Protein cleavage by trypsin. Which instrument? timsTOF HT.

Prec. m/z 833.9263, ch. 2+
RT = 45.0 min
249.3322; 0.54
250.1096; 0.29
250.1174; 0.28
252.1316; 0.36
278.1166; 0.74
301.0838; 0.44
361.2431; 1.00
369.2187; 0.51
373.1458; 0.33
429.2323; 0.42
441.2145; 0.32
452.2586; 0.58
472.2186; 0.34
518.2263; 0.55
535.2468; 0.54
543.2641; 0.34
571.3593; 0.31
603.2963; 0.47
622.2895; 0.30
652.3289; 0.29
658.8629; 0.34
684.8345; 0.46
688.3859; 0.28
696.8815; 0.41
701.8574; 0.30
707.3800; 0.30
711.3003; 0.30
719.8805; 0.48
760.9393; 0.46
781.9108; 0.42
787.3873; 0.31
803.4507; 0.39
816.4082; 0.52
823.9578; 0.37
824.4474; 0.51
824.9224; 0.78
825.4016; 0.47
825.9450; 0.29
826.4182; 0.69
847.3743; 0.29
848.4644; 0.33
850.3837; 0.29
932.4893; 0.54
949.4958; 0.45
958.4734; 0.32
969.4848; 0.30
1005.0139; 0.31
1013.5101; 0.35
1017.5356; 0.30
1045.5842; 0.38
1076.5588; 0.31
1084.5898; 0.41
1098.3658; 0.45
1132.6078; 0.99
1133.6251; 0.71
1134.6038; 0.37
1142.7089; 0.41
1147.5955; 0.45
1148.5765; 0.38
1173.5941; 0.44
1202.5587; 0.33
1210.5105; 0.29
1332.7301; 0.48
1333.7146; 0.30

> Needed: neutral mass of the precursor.
That works out to 1665.838 Da: (m/z − 1.00728) × 2.

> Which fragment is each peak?
361.2431 -> y3 +ITK; 803.4507 -> y7; 932.4893 -> y8 +E; 1045.5842 -> y9 +L; 1132.6078 -> y10 +S; 1332.7301 -> y12 +TV; 278.1166 -> b2 +NY; 535.2468 -> b5 +GTV; 622.2895 -> b6 +S; 518.2263 -> b5-NH3; 847.3743 -> b8-NH3; 250.1174 -> a2; 824.9224 -> prec-H2O++; 825.4016 -> prec-NH3++; 429.2323 -> VSLE internal

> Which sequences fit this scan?
NYGTVSLEEDVVITK
Chance of being right: 0.99
Next best: none in contention